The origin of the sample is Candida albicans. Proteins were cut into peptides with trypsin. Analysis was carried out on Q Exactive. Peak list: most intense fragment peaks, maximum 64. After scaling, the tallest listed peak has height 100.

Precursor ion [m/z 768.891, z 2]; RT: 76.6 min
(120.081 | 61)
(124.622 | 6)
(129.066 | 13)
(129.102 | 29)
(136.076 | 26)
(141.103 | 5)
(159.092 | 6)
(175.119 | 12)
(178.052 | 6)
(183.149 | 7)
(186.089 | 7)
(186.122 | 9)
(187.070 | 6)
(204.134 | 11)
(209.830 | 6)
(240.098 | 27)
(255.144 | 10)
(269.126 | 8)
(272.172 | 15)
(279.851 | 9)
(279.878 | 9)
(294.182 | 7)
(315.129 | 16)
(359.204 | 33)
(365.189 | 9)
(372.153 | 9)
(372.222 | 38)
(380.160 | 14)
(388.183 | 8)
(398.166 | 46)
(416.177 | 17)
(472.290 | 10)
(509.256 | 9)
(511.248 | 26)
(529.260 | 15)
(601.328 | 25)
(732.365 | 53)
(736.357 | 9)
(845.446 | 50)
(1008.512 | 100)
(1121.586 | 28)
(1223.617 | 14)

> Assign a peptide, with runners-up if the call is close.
{"(+42.01)-SQGTLYIMEISPR": 0.99}

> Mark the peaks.
1008.51 y8, 732.37 y6, 845.45 y7, 398.17 b4-H2O, 359.20 y3, 1121.59 y9, 240.10 b2-H2O, 136.08 immonium Y, 511.25 b5-H2O, 601.33 y5, 416.18 b4, 315.13 b3, 529.26 b5, 272.17 y2, 175.12 y1, 255.14 y2-NH3, 472.29 y4, 388.18 a4

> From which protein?
Cam1-1p (CAM1-1, A0A1D8PNN8), residues 2 to 14.

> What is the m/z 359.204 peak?
The signal at m/z 359.204 is annotated y3: the last 3 residues (SPR), charge 1+.

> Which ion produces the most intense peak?
The ion observed at m/z 1008.512 is y8. It represents the last 8 residues (YIMEISPR), charge 1+.

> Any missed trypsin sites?
There are none.